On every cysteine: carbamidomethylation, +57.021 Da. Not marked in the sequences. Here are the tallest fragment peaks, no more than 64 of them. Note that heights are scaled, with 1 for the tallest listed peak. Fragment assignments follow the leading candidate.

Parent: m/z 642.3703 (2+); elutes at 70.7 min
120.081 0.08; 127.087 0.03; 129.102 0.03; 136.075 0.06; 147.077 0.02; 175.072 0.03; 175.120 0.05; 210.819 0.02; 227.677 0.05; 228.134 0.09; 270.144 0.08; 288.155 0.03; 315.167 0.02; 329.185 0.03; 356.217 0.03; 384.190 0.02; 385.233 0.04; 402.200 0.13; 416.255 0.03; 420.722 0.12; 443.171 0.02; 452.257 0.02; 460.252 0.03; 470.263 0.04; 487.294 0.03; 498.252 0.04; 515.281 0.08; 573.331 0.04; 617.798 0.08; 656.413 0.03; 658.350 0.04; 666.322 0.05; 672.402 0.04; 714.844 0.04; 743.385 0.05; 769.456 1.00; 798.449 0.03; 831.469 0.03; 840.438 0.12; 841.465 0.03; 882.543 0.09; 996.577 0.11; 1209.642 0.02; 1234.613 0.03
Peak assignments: 175.120 y1 | 460.252 y4 | 573.331 y5 | 672.402 y6 | 769.456 y7 | 385.233 y7^2+ | 882.543 y8 | 996.577 y9 | 175.072 b2 | 288.155 b3 | 402.200 b4 | 515.281 b5 | 270.144 b3-H2O | 384.190 b4-H2O | 498.252 b5-NH3 | 147.077 a2 | 228.134 LN internal | 315.167 SLN internal
Peptide: SSLNLPVLEVGR [0.99]
Formula: C56H98N16O18
Explained intensity: 63%
From protein: B-cell lymphoma/leukemia 10 (BCL10, O95999)
Protein positions: 170-181
Peptide ends: one end was not made by the enzyme
Order taken from the database: E9-G11

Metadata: Derived from Homo sapiens. Recorded for this sample: material: colon biopsy tissue; clinical group: severe ulcerative colitis; treatment: none (no infliximab history). Protease used: trypsin. Note that the data were acquired on Orbitrap Exploris 480 with HCD fragmentation.